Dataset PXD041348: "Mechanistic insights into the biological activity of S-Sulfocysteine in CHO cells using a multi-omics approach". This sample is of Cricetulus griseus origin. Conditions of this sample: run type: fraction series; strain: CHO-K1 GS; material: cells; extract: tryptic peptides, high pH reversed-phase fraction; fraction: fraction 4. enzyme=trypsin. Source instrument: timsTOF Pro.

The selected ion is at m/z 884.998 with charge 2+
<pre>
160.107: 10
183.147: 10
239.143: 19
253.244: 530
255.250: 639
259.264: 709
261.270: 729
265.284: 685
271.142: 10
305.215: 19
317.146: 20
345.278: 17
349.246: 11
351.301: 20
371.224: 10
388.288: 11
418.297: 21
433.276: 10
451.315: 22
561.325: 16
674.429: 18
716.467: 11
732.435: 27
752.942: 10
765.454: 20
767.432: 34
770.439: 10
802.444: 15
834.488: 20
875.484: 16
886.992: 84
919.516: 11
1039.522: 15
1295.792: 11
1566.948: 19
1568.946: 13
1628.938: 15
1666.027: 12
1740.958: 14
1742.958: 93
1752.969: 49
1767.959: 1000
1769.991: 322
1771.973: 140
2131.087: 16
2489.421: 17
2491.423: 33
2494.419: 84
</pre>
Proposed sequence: unknown
Observed mass: 1767.981 Da